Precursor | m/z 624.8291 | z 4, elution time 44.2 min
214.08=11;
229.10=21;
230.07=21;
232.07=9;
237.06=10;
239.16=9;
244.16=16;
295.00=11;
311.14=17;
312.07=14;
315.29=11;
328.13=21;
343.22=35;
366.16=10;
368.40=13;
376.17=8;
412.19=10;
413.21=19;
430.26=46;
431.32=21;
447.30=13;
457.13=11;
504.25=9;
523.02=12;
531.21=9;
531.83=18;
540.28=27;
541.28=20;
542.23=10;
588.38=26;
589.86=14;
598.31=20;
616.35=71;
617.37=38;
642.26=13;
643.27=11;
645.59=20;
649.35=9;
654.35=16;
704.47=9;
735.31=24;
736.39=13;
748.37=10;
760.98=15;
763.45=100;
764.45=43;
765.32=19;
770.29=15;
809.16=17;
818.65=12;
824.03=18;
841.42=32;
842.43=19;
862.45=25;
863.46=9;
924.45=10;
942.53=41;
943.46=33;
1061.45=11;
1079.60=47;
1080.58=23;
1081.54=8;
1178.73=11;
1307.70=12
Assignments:
413.21 y3
541.28 y4
642.26 y5
770.29 y6
841.42 y7
942.53 y8
1079.60 y9
540.28 y9++
1178.73 y10
589.86 y10++
1307.70 y11
654.35 y11++
760.98 y13++
343.22 b1
430.26 b2
616.35 b3
763.45 b4
862.45 b5
924.45 y8-H2O
598.31 b3-H2O
315.29 a1
588.38 a3
617.37 b3 iso1
764.45 b4 iso1
842.43 y7 iso1
863.46 b5 iso1
1080.58 y9 iso1
Putative peptide: (tmt)-ISWFVNNVEVHTAQTQTHR
Chance of being right: 0.99
Alternative assignments: -
Elemental formula: C108[13C]4H171N32[15N]O32 | Explained intensity: 59% | Bonds covered: 15 of 18 | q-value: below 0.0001

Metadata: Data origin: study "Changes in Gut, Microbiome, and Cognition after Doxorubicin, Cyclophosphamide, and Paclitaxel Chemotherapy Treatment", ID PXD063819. In terms of species, the sample is from Mus musculus. Digestion protease: trypsin. MS used: Orbitrap Eclipse. Expect fragment mass errors of up to 0.5 m/z.